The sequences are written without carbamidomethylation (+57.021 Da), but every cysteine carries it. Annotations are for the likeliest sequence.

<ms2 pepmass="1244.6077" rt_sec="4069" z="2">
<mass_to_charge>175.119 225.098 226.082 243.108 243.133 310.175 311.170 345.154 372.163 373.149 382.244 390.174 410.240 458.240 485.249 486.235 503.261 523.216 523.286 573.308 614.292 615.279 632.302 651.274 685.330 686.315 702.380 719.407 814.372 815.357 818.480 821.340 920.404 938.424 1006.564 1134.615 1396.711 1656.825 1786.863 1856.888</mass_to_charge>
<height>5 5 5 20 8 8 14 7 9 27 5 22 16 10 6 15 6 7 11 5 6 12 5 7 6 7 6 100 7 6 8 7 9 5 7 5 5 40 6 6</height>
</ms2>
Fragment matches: 310.175 y2 +YK, 523.286 y4 +NV, 719.407 y6 +PV, 818.480 y7 +V, 1134.615 y10 +QST, 1396.711 y12 +FD, 1656.825 y14 +PY, 1856.888 y16 +AE, 243.108 b2 +QN, 390.174 b3 +F, 503.261 b4 +L, 632.302 b5 +E, 702.380 y6-NH3, 225.098 b2-H2O, 226.082 b2-NH3, 372.163 b3-H2O, 373.149 b3-NH3, 485.249 b4-H2O, 486.235 b4-NH3, 614.292 b5-H2O, 615.279 b5-NH3, 685.330 b6-H2O, 686.315 b6-NH3, 814.372 b7-H2O, 815.357 b7-NH3, 243.133 LE internal, 311.170 PVN internal, 410.240 VPVN internal, 523.216 PYFD internal, 651.274 PYFDQ internal
Best candidate: QNFLEAEPYFDQSTVPVNVYK - 0.99
Modifications: none
Calculated mass: 2487.1958 Da
Backbone bonds with an ion: 11 of 20
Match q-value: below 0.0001
Source protein: ferredoxin--NADP(+) reductase (PHATRDRAFT_23717, B7GCT8)
Organism: Phaeodactylum tricornutum
Precursor neutral mass: 2487.201 Da
Residues the ladder does not order: Q1-N2, A6-E7, P8-Y9, F10-D11, Q12-T14, P16-V17, N18-V19, Y20-K21

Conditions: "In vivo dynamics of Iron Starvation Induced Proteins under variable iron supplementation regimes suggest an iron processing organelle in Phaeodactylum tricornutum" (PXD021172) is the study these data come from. Sample: Phaeodactylum tricornutum. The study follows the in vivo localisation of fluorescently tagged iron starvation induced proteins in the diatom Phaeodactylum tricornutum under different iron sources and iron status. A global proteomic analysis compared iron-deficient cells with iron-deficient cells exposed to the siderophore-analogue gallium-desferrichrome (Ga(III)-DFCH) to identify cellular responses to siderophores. Sample details: material: cells. Peptides were generated by digestion with trypsin. Spectrometer: Q Exactive Plus.